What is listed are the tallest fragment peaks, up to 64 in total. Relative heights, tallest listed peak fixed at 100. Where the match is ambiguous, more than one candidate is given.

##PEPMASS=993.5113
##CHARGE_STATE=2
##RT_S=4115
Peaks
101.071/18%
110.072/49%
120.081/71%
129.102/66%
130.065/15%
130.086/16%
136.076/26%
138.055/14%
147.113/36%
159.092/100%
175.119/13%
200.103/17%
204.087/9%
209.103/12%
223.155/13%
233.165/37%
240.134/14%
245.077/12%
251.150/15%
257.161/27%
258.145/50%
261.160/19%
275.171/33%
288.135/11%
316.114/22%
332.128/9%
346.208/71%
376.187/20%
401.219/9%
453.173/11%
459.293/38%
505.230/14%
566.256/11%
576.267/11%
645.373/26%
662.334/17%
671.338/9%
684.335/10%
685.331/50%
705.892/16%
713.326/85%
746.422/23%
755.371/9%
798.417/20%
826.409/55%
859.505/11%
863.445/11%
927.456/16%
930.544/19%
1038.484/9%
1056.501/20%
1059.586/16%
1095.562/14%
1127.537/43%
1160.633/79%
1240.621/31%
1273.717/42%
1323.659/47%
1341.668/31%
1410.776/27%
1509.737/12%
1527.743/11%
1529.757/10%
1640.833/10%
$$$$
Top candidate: FIDEAHITEALTWLAQK
Est. probability: 0.90
PTMs: none
Elemental formula: C92H140N22O27
Calculated monoisotopic mass: 1985.0258 Da
Explained intensity: 91%
Bonds covered: 15 of 16
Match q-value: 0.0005
Protein: Alpha-2-macroglobulin (A2M, Q7SIH1)
Position in protein: 1094-1110
Organism: Bos taurus
Specificity: one end was not made by the enzyme
Order not fixed by the main ion series: F1-I2
Peak labels: 147.113: y1 +K, 275.171: y2 +Q, 346.208: y3 +A, 459.293: y4 +L, 645.373: y5 +W, 746.422: y6 +T, 859.505: y7 +L, 930.544: y8 +A, 1059.586: y9 +E, 1160.633: y10 +T, 1273.717: y11 +I, 1410.776: y12 +H, 705.892: y12++, 863.445: y15++ +DEA, 261.160: b2 +FI, 376.187: b3 +D, 505.230: b4 +E, 576.267: b5 +A, 713.326: b6 +H, 826.409: b7 +I, 927.456: b8 +T, 1056.501: b9 +E, 1127.537: b10 +A, 1240.621: b11 +L, 1341.668: b12 +T, 671.338: b12++, 1527.743: b13 +W, 1640.833: b14 +L, 129.102: y1-H2O, 130.086: y1-NH3, 257.161: y2-H2O, 258.145: y2-NH3, 1038.484: b9-H2O, 1323.659: b12-H2O, 662.334: b12-H2O++, 1509.737: b13-H2O, 755.371: b13-H2O++, 233.165: a2, 685.331: a6, 798.417: a7, 200.103: int(AQ), 209.103: int(AH), 223.155: int(HI-CO), 245.077: int(DE), 251.150: int(HI), 288.135: int(TW), 316.114: int(DEA), 401.219: int(LTW), 453.173: int(DEAH), 101.071: imm Q, 110.072: imm H, 120.081: imm F, 159.092: imm W

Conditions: Species in the dataset: Homo sapiens and Mycobacterium tuberculosis H37Rv. EBC lyophilised; 35 µg protein in 5% SDS, TCEP/chloroacetamide, S-Trap trypsin digestion; nanoLC C18 50 cm, 60 min gradient, Q Exactive HF-X DDA top12 HCD; Mascot search against human and M. tuberculosis H37Rv. Experimental condition: material: exhaled breath condensate; extract: total protein, trypsin digest. The proteins were cleaved with trypsin. The data come from Q Exactive HF-X.